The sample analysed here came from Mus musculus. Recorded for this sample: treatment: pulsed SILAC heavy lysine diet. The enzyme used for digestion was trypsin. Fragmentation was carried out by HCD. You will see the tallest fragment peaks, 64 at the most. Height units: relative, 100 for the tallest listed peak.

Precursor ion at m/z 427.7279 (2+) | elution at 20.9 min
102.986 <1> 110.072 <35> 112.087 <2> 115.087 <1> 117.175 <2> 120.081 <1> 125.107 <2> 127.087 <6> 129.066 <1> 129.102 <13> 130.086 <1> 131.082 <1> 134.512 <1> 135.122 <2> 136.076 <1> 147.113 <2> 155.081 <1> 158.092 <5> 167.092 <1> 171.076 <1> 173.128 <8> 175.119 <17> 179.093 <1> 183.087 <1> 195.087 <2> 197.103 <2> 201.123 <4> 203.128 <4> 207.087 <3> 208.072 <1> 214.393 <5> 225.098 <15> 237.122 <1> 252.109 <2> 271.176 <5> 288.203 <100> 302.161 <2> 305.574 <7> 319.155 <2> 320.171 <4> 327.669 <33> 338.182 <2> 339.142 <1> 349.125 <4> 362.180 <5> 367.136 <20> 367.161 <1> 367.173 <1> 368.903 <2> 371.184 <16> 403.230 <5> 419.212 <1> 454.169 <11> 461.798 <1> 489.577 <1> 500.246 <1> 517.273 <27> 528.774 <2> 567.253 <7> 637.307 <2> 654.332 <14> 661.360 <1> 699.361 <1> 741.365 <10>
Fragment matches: 110.072 is immonium H, 112.087 is immonium R-NH3, 158.092 is y1-NH3, 173.128 is a2, 175.119 is y1, 197.103 is internal SH-CO, 201.123 is b2, 207.087 is internal SH-H2O, 225.098 is internal SH, 252.109 is internal HN, 271.176 is y2-NH3, 288.203 is y2, 319.155 is y5-NH3++, 320.171 is b3-H2O, 327.669 is y5++, 338.182 is b3, 339.142 is internal SHN, 362.180 is y6-H2O++, 367.136 is internal HND, 371.184 is y6++, 403.230 is y3, 419.212 is precursor-NH3++, 454.169 is internal SHND, 500.246 is y4-NH3, 517.273 is y4, 567.253 is b5, 637.307 is y5-NH3, 654.332 is y5, 741.365 is y6
Shortlist:
1) LSHNDIR	very strong, 99%
Molecular formula: C35H59N13O12
Monoisotopic mass: 853.4406 Da
Protein match: Chondroadherin (Chad, O55226)
Protein's organism: Mus musculus
Observed mass: 853.441 Da